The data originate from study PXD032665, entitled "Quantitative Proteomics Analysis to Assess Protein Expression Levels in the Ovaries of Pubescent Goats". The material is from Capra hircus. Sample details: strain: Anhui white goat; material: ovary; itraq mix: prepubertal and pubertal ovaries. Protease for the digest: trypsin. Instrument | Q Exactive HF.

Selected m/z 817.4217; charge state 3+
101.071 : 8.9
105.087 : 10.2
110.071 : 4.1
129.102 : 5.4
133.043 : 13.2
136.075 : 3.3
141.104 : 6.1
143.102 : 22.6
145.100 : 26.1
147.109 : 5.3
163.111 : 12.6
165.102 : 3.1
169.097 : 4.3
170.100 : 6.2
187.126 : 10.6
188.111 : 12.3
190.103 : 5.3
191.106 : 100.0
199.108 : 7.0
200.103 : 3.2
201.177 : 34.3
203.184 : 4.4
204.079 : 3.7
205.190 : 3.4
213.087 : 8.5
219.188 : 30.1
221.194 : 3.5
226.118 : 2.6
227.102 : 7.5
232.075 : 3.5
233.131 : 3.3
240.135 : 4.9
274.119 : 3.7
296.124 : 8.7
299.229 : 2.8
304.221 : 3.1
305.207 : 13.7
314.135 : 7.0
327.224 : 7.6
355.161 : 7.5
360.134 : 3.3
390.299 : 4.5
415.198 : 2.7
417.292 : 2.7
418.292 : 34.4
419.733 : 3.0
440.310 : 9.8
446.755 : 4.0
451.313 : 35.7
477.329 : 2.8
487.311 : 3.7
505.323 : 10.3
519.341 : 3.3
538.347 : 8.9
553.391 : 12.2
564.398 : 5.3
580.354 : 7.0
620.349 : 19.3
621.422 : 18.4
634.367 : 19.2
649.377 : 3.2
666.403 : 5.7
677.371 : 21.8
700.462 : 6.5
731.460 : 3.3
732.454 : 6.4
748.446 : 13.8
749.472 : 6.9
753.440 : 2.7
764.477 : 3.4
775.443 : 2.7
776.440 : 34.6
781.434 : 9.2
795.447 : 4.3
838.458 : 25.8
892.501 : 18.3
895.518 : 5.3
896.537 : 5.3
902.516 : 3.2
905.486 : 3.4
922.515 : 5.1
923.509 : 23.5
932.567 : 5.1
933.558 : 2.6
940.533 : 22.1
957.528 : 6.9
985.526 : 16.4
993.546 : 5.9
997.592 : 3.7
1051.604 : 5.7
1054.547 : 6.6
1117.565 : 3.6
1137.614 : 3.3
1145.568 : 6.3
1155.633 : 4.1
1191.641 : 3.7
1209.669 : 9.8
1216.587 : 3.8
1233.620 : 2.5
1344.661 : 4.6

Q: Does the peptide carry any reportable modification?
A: Yes, the peptide has an iTRAQ 8-plex tag on the N-terminus, carbamidomethylation on C7 and an iTRAQ 8-plex tag on K16.

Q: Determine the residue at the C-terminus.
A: Lysine [K].

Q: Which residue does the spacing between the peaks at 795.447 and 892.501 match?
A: The two peaks differ by 97.054; this matches proline (P), residue mass 97.053.

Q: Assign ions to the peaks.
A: [(451.313, "y1"), (538.347, "y2"), (666.403, "y3"), (795.447, "y4"), (892.501, "y5"), (446.755, "y5²⁺"), (993.546, "y6"), (418.292, "b1"), (519.341, "b2"), (634.367, "b3"), (781.434, "b4"), (838.458, "b5"), (985.526, "b6"), (1145.568, "b7"), (1216.587, "b8"), (1344.661, "b9"), (649.377, "y3-NH3"), (390.299, "a1"), (753.440, "a4"), (957.528, "a6"), (1117.565, "a7"), (355.161, "internal PEQ"), (360.134, "internal C(+57.02)AQ"), (101.071, "Imm-Q"), (133.043, "Imm-C(cam)")]

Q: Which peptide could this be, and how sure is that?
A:
1. (+304.21)-LTDFGFC(+57.02)AQITPEQSK(+304.21): 0.90

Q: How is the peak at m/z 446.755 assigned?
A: The signal at m/z 446.755 is annotated y5²⁺: the last 5 residues (PEQSK), charge 2+.